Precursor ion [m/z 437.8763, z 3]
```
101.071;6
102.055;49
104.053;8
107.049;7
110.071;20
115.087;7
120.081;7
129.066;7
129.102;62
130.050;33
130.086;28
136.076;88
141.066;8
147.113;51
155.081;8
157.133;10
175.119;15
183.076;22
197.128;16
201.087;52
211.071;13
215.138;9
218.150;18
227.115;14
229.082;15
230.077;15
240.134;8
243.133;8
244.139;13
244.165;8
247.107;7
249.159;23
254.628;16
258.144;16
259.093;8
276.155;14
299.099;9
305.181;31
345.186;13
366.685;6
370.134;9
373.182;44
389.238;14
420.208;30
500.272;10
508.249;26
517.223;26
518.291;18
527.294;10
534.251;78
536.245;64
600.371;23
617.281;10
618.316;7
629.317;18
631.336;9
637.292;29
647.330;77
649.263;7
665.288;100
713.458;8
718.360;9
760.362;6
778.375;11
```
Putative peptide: SREYQ(+0.98)LNDSAK
Probability: 99%
Mods: deamidation on Q5
Formula: C54H86N16O22
Monoisotopic mass: 1310.6103 Da
Precursor error: -2.4 ppm
Matched intensity: 63%
From protein: Guanine nucleotide-binding protein G(o) subunit alpha (Gnao1, P18872)
Location: 144-154
Protein's organism: Mus musculus
Residues whose order the peaks leave open: S1-R2
Interpreted peaks: y1 (147.113); y2 (218.150); y3 (305.181); y4 (420.208); y5 (534.251); y6 (647.330); b2 (244.139); b3 (373.182); b4 (536.245); b5 (665.288); b6 (778.375); y1-H2O (129.102); y1-NH3 (130.086); y5-NH3 (517.223); b2-NH3 (227.115); b6-H2O (760.362); a3 (345.186); a4 (508.249); a5 (637.292); Q(+0.98)L-CO internal (215.138); ND internal (230.077); Q(+0.98)L internal (243.133); immonium E (102.055); immonium Y (136.076)

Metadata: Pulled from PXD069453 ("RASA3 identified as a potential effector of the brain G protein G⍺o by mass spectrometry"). The material is from Mus musculus. Conditions of this sample: material: whole brain lysate immunoprecipitate; treatment: anti-Gαo IP, GTPγS; dose: 100 µM nucleotide; extract: gel plug in-gel tryptic digest. Digestion of the proteins employed trypsin. Run on Q Exactive Plus, fragmented with HCD.